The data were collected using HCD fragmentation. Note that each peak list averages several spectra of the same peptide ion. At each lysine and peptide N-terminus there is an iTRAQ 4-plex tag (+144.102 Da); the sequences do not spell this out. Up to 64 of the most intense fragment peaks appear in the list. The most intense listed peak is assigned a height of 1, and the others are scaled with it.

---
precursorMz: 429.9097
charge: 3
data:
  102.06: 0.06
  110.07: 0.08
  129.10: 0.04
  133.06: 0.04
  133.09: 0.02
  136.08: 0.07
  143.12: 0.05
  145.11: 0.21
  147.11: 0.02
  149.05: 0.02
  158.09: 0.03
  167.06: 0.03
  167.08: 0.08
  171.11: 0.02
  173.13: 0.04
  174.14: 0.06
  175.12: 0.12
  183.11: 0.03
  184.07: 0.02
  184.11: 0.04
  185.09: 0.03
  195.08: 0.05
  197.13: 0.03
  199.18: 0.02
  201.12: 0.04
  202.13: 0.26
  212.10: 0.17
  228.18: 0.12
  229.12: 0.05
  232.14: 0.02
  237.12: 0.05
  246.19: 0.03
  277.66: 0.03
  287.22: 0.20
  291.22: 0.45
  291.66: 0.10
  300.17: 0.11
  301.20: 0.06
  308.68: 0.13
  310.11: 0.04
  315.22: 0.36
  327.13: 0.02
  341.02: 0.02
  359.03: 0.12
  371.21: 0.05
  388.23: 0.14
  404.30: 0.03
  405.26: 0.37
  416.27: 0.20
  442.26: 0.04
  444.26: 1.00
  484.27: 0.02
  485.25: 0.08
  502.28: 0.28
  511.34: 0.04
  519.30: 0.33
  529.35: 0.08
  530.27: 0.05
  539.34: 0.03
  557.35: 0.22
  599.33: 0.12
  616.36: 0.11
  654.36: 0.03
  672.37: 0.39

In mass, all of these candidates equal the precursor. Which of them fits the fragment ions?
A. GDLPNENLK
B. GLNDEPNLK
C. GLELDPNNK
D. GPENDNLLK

The answer is C. Matched b and y ions by option: 3 for A, 4 for B, 10 for C and 3 for D.

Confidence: 99%
What each peak is: 102.06: imm E; 145.11: cleaved tag; 174.14: a1; 184.11: internal-PN-CO; 201.12: internal-LD-CO; 202.13: b1; 212.10: internal-PN; 229.12: internal-LD; 287.22: a2; 291.22: y1; 300.17: y4-NH3^2; 308.68: y4^2; 315.22: b2; 327.13: internal-DPN; 388.23: y2-NH3; 405.26: y2; 416.27: a3; 444.26: b3; 502.28: y3-NH3; 519.30: y3; 529.35: a4; 539.34: b4-H2O; 557.35: b4; 599.33: y4-NH3; 616.36: y4; 654.36: b5-H2O; 672.37: b5